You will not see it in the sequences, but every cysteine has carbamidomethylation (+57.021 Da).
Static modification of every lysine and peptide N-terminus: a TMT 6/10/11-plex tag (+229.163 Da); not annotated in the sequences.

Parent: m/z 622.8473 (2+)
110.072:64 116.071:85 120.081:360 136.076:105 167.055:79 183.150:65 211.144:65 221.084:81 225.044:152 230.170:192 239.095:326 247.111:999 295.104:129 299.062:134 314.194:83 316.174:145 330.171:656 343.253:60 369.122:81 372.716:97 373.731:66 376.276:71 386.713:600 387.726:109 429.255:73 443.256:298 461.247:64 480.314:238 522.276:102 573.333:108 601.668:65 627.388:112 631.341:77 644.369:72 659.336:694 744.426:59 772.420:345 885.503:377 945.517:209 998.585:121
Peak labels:
247.11  y2 +PM
522.28  b2 +EY
659.34  b3 +H
772.42  b4 +I
386.71  b4^2
885.50  b5 +L
443.26  b5^2
998.59  b6 +L
631.34  a3
744.43  a4
183.15  LP-CO internal
211.14  LP internal
110.07  Imm-H
136.08  Imm-Y
230.17  tag ion
Best match: EYHILLPM (0.95)
PTMs: only the fixed ones
Formula: C56[13C]4H94N11[15N]O14S
Calculated monoisotopic mass: 1243.6838 Da
Mass error: -3.0 ppm
Intensity explained: 53%
Precursor neutral mass: 1243.680 Da

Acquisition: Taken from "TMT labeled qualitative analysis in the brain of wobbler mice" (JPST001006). The sample was obtained from Mus musculus. Recorded for this sample: material: brain; tmt mix: wobbler and wild type; fraction: 12. Digest: trypsin. The mass spectrometer used for acquisition was Q Exactive.